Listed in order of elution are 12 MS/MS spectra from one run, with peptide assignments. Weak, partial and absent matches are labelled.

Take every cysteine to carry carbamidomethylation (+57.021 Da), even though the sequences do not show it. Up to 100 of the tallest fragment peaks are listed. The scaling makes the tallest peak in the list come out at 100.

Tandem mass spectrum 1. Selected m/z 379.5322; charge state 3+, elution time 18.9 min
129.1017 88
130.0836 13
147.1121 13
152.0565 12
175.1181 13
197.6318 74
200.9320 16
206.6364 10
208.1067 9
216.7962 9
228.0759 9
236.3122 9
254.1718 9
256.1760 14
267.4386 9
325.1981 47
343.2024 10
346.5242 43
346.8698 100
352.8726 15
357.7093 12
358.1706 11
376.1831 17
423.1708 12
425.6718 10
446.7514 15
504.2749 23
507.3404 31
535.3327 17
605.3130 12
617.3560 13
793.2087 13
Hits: {"VRS(+79.97)PLKNDK": "near certain, 99%"}
Error: -0.3 ppm | Species: Homo sapiens
Peak assignments: y1 = 147.11, y3 = 376.18, y4 = 504.27, y5 = 617.36, y6++ = 357.71, b2 = 256.18, b3 = 423.17, y1-H2O = 129.10, y1-NH3 = 130.08, y3-H2O = 358.17, b3-H3PO4 = 325.20, b5-H3PO4 = 535.33, b8-H3PO4++ = 446.75, prec-H3PO4+++ = 346.87

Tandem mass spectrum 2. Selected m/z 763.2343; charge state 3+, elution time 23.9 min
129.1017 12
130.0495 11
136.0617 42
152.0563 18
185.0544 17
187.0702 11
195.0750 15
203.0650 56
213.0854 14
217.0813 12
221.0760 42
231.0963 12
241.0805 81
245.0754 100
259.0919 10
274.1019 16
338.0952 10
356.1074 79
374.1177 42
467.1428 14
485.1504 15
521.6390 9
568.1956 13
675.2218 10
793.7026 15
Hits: {"EEDEENDNDNES(+79.97)DHDEADS": "toss-up, 45%", "EEDEENDNDNESDHDEADS(+79.97)": "long shot, 10%"}
Positional isomers that this scan does not fully resolve.
Peak assignments under the best match: y2 = 221.08, b2 = 259.09, b3 = 374.12, y2-H2O = 203.07, y3-H2O = 274.10, b2-H2O = 241.08, b3-H2O = 356.11, b4-H2O = 485.15, a2 = 231.10, int AD = 187.07, int ED-CO = 217.08, int ED = 245.08

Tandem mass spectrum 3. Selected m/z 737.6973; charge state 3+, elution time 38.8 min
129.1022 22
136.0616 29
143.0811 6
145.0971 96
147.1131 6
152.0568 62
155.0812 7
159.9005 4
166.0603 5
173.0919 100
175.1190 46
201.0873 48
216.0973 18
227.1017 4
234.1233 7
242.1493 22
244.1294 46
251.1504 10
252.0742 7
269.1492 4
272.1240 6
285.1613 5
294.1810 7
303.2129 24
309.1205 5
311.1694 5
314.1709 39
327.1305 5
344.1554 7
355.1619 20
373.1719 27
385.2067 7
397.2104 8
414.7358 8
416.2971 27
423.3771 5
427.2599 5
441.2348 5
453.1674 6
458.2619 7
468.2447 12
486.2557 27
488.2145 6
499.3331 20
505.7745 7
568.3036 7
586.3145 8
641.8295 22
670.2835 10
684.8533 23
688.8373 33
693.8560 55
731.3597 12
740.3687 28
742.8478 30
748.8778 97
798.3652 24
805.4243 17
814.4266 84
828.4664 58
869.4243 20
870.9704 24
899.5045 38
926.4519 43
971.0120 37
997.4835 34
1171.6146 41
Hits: {"TAAELLQSQGSQAGGSQT(+79.97)LKR": "very likely, 85%", "TAAELLQSQGSQAGGS(+79.97)QTLKR": "long shot, 15%"}
Positional isomers that this scan does not fully resolve.
Error: +0.4 ppm | Species: Homo sapiens
Peak assignments under the best match: y1 = 175.12, y2 = 303.21, y3 = 416.30, y7 = 869.42, y8 = 926.45, y9 = 997.48, y14++ = 742.85, b2 = 173.09, b3 = 244.13, b4 = 373.17, b5 = 486.26, b8 = 814.43, y4-H3PO4 = 499.33, y8-H3PO4 = 828.47, y8-H3PO4++ = 414.74, y9-H3PO4 = 899.50, y12-H3PO4 = 1171.61, y12-H3PO4++ = 586.31, y14-H3PO4++ = 693.86, y15-NH3++ = 798.37, y17-H3PO4++ = 870.97, y19-H3PO4++ = 971.01, b2-H2O = 155.08, b4-H2O = 355.16, b5-H2O = 468.24, a2 = 145.10, a5 = 458.26, int AA = 143.08, int AE = 201.09, int QS = 216.10, int LQ = 242.15, int AAE = 272.12, int AEL = 314.17, int QSQ = 344.16, int AAEL = 385.21

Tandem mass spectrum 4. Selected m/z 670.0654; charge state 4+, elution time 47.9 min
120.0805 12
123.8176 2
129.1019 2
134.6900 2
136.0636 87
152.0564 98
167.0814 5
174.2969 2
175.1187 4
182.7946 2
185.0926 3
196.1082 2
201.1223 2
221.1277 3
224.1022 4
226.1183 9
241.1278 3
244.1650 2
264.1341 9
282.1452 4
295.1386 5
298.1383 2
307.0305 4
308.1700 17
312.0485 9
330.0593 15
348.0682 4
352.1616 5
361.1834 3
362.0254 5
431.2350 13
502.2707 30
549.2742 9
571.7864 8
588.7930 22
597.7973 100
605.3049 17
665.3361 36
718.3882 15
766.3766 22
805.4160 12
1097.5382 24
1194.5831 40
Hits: {"LGHPEALSAGTGS(+79.97)PQPPSFTYAQQR": "likely, 80%", "LGHPEALSAGT(+79.97)GSPQPPSFTYAQQR": "long shot, 10%"}
Positional isomers that this scan does not fully resolve.
Species: Homo sapiens
Peak assignments under the best match: y1 = 175.12, y3 = 431.24, y4 = 502.27, y5 = 665.34, y6 = 766.38, y9 = 1097.54, y9++ = 549.27, y10 = 1194.58, y10++ = 597.80, b3 = 308.17, b6 = 605.30, b7 = 718.39, b8 = 805.42, y10-H2O++ = 588.79, int PS-H2O = 167.08, int PS = 185.09, int LS = 201.12, int PQ = 226.12, int PPS-H2O = 264.13, int PPS = 282.15, int PEA = 298.14, immonium F = 120.08

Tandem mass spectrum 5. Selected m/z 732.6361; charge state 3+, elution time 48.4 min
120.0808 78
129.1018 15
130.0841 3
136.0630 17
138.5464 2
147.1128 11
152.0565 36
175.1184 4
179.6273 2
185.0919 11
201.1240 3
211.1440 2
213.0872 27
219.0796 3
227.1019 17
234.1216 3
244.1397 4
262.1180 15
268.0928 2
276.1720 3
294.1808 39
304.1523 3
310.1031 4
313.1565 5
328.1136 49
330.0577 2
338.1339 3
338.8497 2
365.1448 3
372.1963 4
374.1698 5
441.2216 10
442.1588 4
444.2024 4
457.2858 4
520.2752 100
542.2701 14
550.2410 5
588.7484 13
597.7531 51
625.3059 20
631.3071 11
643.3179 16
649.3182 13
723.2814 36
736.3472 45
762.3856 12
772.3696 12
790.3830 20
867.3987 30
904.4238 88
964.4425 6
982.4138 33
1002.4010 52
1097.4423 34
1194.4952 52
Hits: {"RSQS(+79.97)TTFNPDDMSEPEFK": "very likely, 90%", "RSQST(+79.97)TFNPDDMSEPEFK": "long shot, 5%"}
Positional isomers that this scan does not fully resolve.
Error: -0.6 ppm | Species: Homo sapiens
Peak assignments under the best match: y1 = 147.11, y2 = 294.18, y4 = 520.28, y5 = 649.32, y6 = 736.35, y7 = 867.40, y8 = 982.41, y9 = 1097.44, y10 = 1194.50, y10++ = 597.75, b2 = 244.14, b3 = 372.20, b8 = 1002.40, y1-H2O = 129.10, y1-NH3 = 130.08, y2-H2O = 276.17, y5-H2O = 631.31, y10-H2O++ = 588.75, b4-H3PO4 = 441.22, b5-H3PO4 = 542.27, b6-H3PO4 = 643.32, b6-H2O = 723.28, b7-H3PO4 = 790.38, b8-H3PO4 = 904.42, int PD-CO = 185.09, int PD = 213.09, int MS = 219.08, int EP = 227.10, int FN-CO = 234.12, int FN = 262.12, int PDD = 328.11, int PEF = 374.17, int NPDD = 442.16, immonium F = 120.08

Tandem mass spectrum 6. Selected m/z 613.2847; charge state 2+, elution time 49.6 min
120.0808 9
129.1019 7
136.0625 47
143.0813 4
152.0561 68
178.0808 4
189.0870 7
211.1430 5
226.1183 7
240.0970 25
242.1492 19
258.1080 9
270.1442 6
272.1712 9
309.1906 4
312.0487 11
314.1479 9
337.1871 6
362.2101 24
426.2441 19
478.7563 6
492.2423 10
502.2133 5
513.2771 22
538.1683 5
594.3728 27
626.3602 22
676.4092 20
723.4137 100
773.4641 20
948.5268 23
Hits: {"STS(+79.97)FPLSGPPR": "very likely, 90%", "ST(+79.97)SFPLSGPPR": "long shot, 5%"}
Positional isomers that this scan does not fully resolve.
Error: +0.7 ppm | Species: Homo sapiens
Peak assignments under the best match: y2 = 272.17, y4 = 426.24, y5 = 513.28, y6 = 626.36, y7 = 723.41, y7++ = 362.21, b2 = 189.09, b3-H3PO4 = 258.11, immonium F = 120.08

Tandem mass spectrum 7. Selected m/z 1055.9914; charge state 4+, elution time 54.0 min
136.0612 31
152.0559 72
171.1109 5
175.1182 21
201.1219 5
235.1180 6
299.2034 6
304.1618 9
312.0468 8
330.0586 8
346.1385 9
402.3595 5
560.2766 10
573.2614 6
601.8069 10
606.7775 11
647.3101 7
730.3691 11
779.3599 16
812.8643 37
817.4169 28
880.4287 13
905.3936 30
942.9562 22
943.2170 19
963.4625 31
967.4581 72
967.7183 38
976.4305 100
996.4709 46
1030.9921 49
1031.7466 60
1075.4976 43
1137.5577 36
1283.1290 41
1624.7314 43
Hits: {"AVSPPHLDGPPS(+79.97)PRS(+79.97)PVIGSEVFLPNSNHVASGAGEAEER": "likely, 75%", "AVSPPHLDGPPS(+79.97)PRSPVIGS(+79.97)EVFLPNSNHVASGAGEAEER": "long shot, 5%"}
Positional isomers that this scan does not fully resolve.
Peak assignments under the best match: y1 = 175.12, y2 = 304.16, y9 = 905.39, y10 = 976.43, y11 = 1075.50, y12++ = 606.78, y16 = 1624.73, y16++ = 812.86, y18++ = 942.96, b2 = 171.11, b8 = 817.42, b12-H3PO4 = 1137.56, b15-H3PO4++ = 779.36, int PH = 235.12, int PPHLD = 560.28

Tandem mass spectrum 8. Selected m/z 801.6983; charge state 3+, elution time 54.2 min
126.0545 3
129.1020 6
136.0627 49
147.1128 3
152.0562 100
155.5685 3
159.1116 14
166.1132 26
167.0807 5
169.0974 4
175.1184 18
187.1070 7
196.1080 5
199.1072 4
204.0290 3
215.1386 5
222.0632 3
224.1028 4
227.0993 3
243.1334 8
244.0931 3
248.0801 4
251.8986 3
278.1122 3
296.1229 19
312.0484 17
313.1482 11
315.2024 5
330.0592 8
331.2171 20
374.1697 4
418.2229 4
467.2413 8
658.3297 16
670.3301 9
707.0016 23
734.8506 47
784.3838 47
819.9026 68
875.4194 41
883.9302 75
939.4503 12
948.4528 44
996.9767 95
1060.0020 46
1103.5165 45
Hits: {"VSGS(+79.97)PEQAVEENLSSYSLDRR": "near certain, 99%"}
Error: -0.8 ppm | Species: Homo sapiens
Peak assignments: y1 = 175.12, y2 = 331.22, y2++ = 166.11, y11++ = 670.33, y12++ = 734.85, y13++ = 784.38, y14++ = 819.90, y15++ = 883.93, y16++ = 948.45, y17++ = 996.98, b2 = 187.11, y15-NH3++ = 875.42, y16-H2O++ = 939.45, y19-H3PO4++ = 1060.00, y20-H3PO4++ = 1103.52, b2-H2O = 169.10, b4-H3PO4 = 313.15, a2 = 159.11, int PE-CO = 199.11, int PE = 227.10, int EN = 244.09

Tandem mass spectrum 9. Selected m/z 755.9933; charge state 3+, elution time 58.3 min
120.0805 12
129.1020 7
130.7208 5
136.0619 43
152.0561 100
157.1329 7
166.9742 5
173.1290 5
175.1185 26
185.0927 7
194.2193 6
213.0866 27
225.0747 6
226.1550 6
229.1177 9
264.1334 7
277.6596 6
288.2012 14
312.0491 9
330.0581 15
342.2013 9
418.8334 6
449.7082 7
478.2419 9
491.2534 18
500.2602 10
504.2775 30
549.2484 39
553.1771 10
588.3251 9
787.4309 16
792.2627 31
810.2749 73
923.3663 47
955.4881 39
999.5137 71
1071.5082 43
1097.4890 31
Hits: {"RGS(+79.97)GDTSSLIDPDTS(+79.97)LSELR": "toss-up, 45%", "RGS(+79.97)GDTSSLIDPDT(+79.97)SLSELR": "long shot, 25%", "RGSGDT(+79.97)SSLIDPDTS(+79.97)LSELR": "long shot, 5%"}
Positional isomers that this scan does not fully resolve.
Peak assignments under the best match: y1 = 175.12, y2 = 288.20, y4 = 504.28, y9 = 1097.49, y9++ = 549.25, b5 = 553.18, y7-H3PO4 = 787.43, y9-H3PO4 = 999.51, y9-H3PO4++ = 500.26, b8-H2O = 810.27, b9-H2O = 923.37, b11-H3PO4 = 1071.51, int DP-CO = 185.09, int DP = 213.09, int ID = 229.12, int LID = 342.20

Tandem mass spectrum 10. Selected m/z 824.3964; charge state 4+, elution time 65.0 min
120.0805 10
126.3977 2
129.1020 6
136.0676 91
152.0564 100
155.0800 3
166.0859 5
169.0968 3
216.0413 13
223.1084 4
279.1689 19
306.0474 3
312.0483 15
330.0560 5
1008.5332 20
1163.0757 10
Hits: {"EKPKEEPGIPAILNESHPENDVYS(+79.97)YVLF": "long shot, 25%", "EKPKEEPGIPAILNESHPENDVYSY(+79.97)VLF": "long shot, 15%", "EKPKEEPGIPAILNESHPENDVY(+79.97)SYVLF": "long shot, 15%", "EKPKEEPGIPAILNES(+79.97)HPENDVYSYVLF": "long shot, 5%"}
Positional isomers that this scan does not fully resolve.
Peak assignments under the best match: y1 = 166.09, y2 = 279.17, b9 = 1008.53, b21++ = 1163.08, b3-H2O++ = 169.10, immonium F = 120.08

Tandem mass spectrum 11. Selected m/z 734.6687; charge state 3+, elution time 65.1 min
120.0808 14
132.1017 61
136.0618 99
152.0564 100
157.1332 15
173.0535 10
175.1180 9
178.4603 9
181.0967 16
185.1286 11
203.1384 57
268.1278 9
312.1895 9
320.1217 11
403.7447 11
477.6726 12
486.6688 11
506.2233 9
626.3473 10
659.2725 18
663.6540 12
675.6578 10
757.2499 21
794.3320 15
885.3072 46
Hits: {"RSSSS(+79.97)GDQSSDSLNSPTLLAL": "long shot, 25%", "RSSS(+79.97)SGDQSSDSLNSPTLLAL": "long shot, 25%", "RSS(+79.97)SSGDQSSDSLNSPTLLAL": "long shot, 20%", "RS(+79.97)SSSGDQSSDSLNSPTLLAL": "long shot, 20%"}
Positional isomers that this scan does not fully resolve.
Species: Homo sapiens
Peak assignments under the best match: y1 = 132.10, y2 = 203.14, b7 = 757.25, b8 = 885.31, b9++ = 486.67, y2-H2O = 185.13, b7-H3PO4 = 659.27, b9-H2O++ = 477.67, int PTL = 312.19

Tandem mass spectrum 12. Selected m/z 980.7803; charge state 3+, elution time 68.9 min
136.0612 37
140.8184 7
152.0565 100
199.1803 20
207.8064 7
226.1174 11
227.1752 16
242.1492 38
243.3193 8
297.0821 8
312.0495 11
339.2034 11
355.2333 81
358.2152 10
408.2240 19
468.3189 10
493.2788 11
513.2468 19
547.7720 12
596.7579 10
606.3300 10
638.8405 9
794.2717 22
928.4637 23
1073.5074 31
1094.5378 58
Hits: {"ILQLMPQLS(+79.97)PTPSMMPS(+79.97)PNSHAAGFK": "long shot, 30%", "ILQLMPQLSPT(+79.97)PSMMPS(+79.97)PNSHAAGFK": "long shot, 20%", "ILQLMPQLSPTPS(+79.97)MMPS(+79.97)PNSHAAGFK": "long shot, 10%"}
Positional isomers that this scan does not fully resolve.
Peak assignments under the best match: y5 = 493.28, y9 = 928.46, y11++ = 596.76, b2 = 227.18, b3 = 355.23, b4 = 468.32, y11-H3PO4 = 1094.54, y11-H3PO4++ = 547.77, a2 = 199.18, int PQ = 226.12, int LQ = 242.15, int PQL = 339.20

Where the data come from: Species of origin: Homo sapiens. Recorded for this sample: material: cancer cell line. Protease for the digest: trypsin. Analysis was carried out on Q Exactive Plus.